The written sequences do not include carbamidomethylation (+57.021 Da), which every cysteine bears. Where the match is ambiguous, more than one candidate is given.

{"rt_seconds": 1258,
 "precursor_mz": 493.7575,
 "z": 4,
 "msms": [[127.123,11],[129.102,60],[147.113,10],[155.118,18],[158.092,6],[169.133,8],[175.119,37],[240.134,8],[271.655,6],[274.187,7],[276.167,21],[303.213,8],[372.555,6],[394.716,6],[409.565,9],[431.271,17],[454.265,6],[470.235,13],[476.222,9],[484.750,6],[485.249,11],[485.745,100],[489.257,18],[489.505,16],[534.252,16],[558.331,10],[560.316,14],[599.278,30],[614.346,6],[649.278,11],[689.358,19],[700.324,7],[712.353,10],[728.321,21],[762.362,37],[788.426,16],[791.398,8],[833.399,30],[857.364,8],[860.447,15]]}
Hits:
1) (+42.01)-ARAEEEEKAKVEEQKR - 99%
Precursor mass error: -0.6 ppm
Bonds covered: 10 of 15
Taxon: Homo sapiens
Neutral mass: 1971.001 Da
Residues the ladder does not order: A1-E4, K8-K10
Marked peaks:
m/z 158.092: y1-NH3
m/z 175.119: y1
m/z 271.655: y4-H2O^2
m/z 303.213: y2
m/z 372.555: y9^3
m/z 394.716: y6^2
m/z 431.271: y3
m/z 470.235: b4
m/z 489.257: p-H2O^4
m/z 489.505: p-NH3^4
m/z 558.331: y9^2
m/z 560.316: y4
m/z 599.278: b5
m/z 689.358: y5
m/z 700.324: a6
m/z 728.321: b6
m/z 788.426: y6
m/z 857.364: b7

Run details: This one is from Homo sapiens. Recorded for this sample: clinical group: histologically normal; time: adult; material: urinary bladder; extract: SDS-PAGE gel protein fractionation; method: gel fractionation, LTQ Orbitrap Elite; fraction: 11. Digestion of the proteins employed trypsin. The spectra were recorded with HCD fragmentation.